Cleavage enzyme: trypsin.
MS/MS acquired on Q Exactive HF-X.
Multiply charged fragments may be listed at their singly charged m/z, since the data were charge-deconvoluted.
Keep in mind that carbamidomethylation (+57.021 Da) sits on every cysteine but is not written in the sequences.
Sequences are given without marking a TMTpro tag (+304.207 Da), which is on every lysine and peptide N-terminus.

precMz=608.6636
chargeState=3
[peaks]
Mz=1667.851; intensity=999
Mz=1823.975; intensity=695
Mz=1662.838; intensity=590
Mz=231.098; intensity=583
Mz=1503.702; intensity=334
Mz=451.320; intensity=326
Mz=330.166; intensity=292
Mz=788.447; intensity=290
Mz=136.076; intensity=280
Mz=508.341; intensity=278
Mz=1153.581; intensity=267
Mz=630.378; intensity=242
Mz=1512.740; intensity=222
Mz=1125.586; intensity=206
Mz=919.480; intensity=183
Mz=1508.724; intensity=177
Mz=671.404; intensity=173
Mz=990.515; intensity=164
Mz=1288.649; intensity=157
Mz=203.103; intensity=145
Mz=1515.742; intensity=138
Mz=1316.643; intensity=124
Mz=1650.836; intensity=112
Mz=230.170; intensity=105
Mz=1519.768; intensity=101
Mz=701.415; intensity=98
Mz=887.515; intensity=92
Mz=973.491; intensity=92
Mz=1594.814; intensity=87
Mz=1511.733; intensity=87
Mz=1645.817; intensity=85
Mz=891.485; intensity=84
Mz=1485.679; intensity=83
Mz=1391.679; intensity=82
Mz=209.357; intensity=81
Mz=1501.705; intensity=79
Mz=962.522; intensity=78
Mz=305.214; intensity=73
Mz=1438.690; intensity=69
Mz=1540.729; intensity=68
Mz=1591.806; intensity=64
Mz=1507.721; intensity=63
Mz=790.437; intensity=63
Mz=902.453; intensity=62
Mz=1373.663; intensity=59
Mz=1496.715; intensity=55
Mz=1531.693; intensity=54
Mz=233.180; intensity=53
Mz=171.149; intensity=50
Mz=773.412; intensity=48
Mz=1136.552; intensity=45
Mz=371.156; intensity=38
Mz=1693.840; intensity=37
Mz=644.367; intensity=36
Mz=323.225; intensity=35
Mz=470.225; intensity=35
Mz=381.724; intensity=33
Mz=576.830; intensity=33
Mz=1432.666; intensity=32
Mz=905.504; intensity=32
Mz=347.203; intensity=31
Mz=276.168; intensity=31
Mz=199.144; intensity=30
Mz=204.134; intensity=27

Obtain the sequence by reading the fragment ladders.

Neutral precursor mass: 1822.969 Da, from m/z 608.6636 at charge 3+.

The y series is read from the C-terminus and starts from water plus a proton (19.018):
y1 451.320: +432.302 = K(+304.21)
y2 508.341: +57.021 = G
y3 671.404: +163.063 = Y
y5 905.504: +234.100 = a gap that could be A + Y, or F + S, or H + P
What is left from the last y ion to MH+: 918.47 = an unresolved gap

b series (read from the N-terminus; start 1.007, a proton):
b ion 790.437: +789.430 = an unresolved gap
b ion 919.480: +129.043 = E
b ion 990.515: +71.035 = A
b ion 1153.581: +163.066 = Y
b ion 1316.643: +163.062 = Y
b ion 1373.663: +57.020 = G
From the end of the b ladder to the whole peptide (MH+, less water): 432.30 = K(+304.21)

That gives <789.430>EAYYGK; these steps do not settle the rest.

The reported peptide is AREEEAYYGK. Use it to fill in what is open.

Gap 789.430 -> [TMTpro]-AREE (789.431)
Calculated mass 1822.971 Da; observed 1822.969 Da.

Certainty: high, 99%
Fragment ions: imm. Y = 136.076, intact tag = 305.214, y1 = 451.320, y2 = 508.341, b3-NH3 = 644.367, y3 = 671.404, b4-NH3 = 773.412, b4 = 790.437, a5 = 891.485, b5-NH3 = 902.453, y5 = 905.504, b5 = 919.480, a6 = 962.522, b6-NH3 = 973.491, b6 = 990.515, a7 = 1125.586, b7-NH3 = 1136.552, b7 = 1153.581, a8 = 1288.649, b8 = 1316.643, b9 = 1373.663, prec = 1823.975